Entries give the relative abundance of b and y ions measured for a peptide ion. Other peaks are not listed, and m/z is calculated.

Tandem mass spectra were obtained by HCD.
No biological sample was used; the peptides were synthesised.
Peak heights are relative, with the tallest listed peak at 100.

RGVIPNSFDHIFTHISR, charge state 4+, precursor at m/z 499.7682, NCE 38
175.119(15) y1
214.130(7) b2
256.651(9) y4(2+)
262.151(23) y2
307.174(2) y5(2+)
313.198(62) b3
337.523(3) y8(3+)
375.235(30) y3
380.709(3) y6(2+)
426.282(100) b4
437.251(2) y7(2+)
505.780(12) y8(2+)
512.294(19) y4
562.286(6) b10(2+)
563.294(8) y9(2+)
613.342(27) y5
618.828(2) b11(2+)
636.828(2) y10(2+)
637.378(14) b6
680.344(3) y11(2+)
724.410(5) b7
737.365(4) y12(2+)
760.410(74) y6
785.892(1) y13(2+)
873.494(33) y7
986.505(10) b9
1010.553(10) y8
1125.580(6) y9

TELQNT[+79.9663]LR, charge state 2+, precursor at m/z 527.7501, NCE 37
175.119(42) y1
231.098(100) b2
288.203(38) y2
344.182(6) b3
583.260(14) y4
824.403(22) y6

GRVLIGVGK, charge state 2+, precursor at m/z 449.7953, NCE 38
147.113(25) y1
204.134(60) y2
214.130(10) b2
270.187(1) b5(2+)
303.203(5) y3
313.198(7) b3
360.224(9) y4
426.282(24) b4
473.308(3) y5
539.366(11) b5
586.392(2) y6
596.388(100) b6
685.461(1) y7
695.456(13) b7
752.478(10) b8

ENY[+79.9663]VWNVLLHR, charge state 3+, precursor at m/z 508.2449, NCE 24
175.119(13) y1
213.135(3) y3(2+)
269.677(20) y4(2+)
312.178(23) y2
319.211(11) y5(2+)
376.232(20) y6(2+)
425.262(73) y3
469.272(61) y7(2+)
487.122(4) b3
518.806(27) y8(2+)
538.346(100) y4
586.191(16) b4
637.414(25) y5
640.321(37) y9(2+)
697.342(4) y10(2+)
751.457(16) y6
772.270(4) b5
886.313(22) b6
985.382(10) b7

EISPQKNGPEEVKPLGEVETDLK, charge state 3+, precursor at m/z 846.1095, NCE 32
147.113(16) y1
243.134(14) b2
260.197(34) y2
330.166(6) b3
375.224(3) y3
476.271(10) y4
550.795(15) y10(2+)
555.277(4) b5
605.314(12) y5
614.843(14) y11(2+)
664.377(2) y12(2+)
683.372(2) b6
704.383(7) y6
728.898(1) y13(2+)
767.399(2) b14(2+)
797.415(4) b7
833.425(4) y7
854.437(4) b8
870.457(5) y16(2+)
890.447(22) y8
916.973(2) b17(2+)
927.478(9) y17(2+)
951.489(3) b9
991.526(8) y18(2+)
1003.531(11) y9
1031.029(2) b19(2+)
1055.555(1) y19(2+)
1080.532(3) b10
1081.552(1) b20(2+)
1100.583(100) y10
1104.081(13) y20(2+)
1139.066(9) b21(2+)
1147.597(10) y21(2+)
1195.608(4) b22(2+)
1209.575(5) b11
1228.678(9) y11
1308.643(8) b12
1436.738(3) b13

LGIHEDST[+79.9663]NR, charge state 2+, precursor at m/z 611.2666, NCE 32
171.113(18) b2
175.119(38) y1
284.197(8) b3
289.162(100) y2
421.256(91) b4
469.672(96) y7(2+)
470.176(23) y3
526.214(14) y8(2+)
550.298(60) b5
554.725(28) y9(2+)
665.325(75) b6
672.235(21) y5
752.357(10) b7
801.277(35) y6
938.336(24) y7

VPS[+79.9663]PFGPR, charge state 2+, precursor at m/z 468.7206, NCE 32
175.119(22) y1
197.128(21) b2
272.172(27) y2
287.161(23) y5(2+)
329.193(27) y3
364.127(8) b3
419.186(100) y7(2+)
476.262(29) y4
573.314(94) y5
740.313(4) y6
837.365(7) y7

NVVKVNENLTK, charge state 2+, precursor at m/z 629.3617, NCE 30
147.113(13) y1
214.119(1) b2
248.160(19) y2
313.187(1) b3
361.245(5) y3
441.282(33) b4
473.272(13) y8(2+)
475.287(12) y4
522.806(3) y9(2+)
540.350(6) b5
572.340(12) y10(2+)
604.330(10) y5
718.373(63) y6
783.436(1) b7
817.441(100) y7
897.479(2) b8
945.536(5) y8
1010.563(3) b9
1111.611(1) b10

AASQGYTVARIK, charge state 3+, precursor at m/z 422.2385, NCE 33
143.081(42) b2
147.113(12) y1
230.114(4) b3
260.197(5) y2
293.705(2) y5(2+)
344.229(10) y6(2+)
416.298(12) y3
425.761(6) y7(2+)
454.272(18) y8(2+)
487.335(84) y4
518.301(5) y9(2+)
561.817(16) y10(2+)
586.404(62) y5
597.336(4) y11(2+)
687.451(92) y6
850.515(23) y7
907.536(100) y8
1035.595(2) y9

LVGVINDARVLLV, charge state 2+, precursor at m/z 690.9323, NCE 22
118.086(2) y1
213.160(31) b2
231.170(41) y2
270.181(17) b3
344.254(5) y3
369.250(37) b4
443.323(4) y4
469.775(10) b9(2+)
482.334(16) b5
506.811(2) y9(2+)
519.309(49) b10(2+)
575.851(94) b11(2+)
584.856(5) y11(2+)
596.377(3) b6
599.424(5) y5
632.393(100) b12(2+)
634.390(5) y12(2+)
670.461(8) y6
711.404(5) b7
782.441(4) b8
785.488(7) y7
899.531(34) y8
938.542(11) b9
1012.615(53) y9
1037.610(14) b10
1111.683(3) y10
1150.694(35) b11
1168.705(37) y11
1263.778(3) b12

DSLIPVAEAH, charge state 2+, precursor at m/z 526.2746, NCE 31
156.077(7) y1
203.066(6) b2
227.114(8) y2
312.161(13) y6(2+)
316.150(44) b3
356.156(3) y3
427.194(9) y4
429.234(6) b4
623.315(100) y6
736.399(8) y7
849.483(1) y8

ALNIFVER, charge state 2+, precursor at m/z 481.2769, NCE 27
175.119(7) y1
185.128(30) b2
299.171(37) b3
304.162(6) y2
332.195(1) y5(2+)
389.216(2) y6(2+)
403.230(20) y3
412.255(5) b4
445.758(1) y7(2+)
550.298(95) y4
663.382(35) y5
777.425(100) y6
890.509(2) y7